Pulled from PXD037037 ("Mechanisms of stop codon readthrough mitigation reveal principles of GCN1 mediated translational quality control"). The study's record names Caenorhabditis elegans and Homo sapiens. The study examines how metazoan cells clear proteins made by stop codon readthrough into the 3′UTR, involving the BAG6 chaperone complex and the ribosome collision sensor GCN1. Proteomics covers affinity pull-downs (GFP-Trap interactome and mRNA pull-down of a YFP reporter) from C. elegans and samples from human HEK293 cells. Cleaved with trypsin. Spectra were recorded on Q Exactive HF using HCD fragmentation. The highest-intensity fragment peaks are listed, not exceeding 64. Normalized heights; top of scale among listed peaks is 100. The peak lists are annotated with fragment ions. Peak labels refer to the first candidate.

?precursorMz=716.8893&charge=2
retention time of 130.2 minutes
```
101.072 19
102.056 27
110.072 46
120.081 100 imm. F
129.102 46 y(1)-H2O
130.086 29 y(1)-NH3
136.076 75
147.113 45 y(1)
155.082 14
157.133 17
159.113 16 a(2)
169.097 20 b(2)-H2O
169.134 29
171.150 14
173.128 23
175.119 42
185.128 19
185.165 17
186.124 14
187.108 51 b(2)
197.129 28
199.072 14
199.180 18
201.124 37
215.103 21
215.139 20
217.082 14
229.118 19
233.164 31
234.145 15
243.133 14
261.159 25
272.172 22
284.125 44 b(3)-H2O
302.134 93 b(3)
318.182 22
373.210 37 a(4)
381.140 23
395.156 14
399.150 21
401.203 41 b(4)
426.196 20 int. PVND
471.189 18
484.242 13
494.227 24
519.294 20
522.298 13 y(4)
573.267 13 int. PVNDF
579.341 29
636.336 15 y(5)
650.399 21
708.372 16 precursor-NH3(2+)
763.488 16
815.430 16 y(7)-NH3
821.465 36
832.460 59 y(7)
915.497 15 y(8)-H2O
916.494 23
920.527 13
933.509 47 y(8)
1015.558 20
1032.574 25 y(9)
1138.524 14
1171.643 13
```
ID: VSDVVTPVNDFLK, probability 99%
Molecular formula: C65H105N15O21; Theoretical neutral mass: 1431.7609 Da; Protein: Receptor-mediated endocytosis protein 6 (rme-6, Q9GYH7); Position in protein: 968-980; Observed mass: 1431.764 Da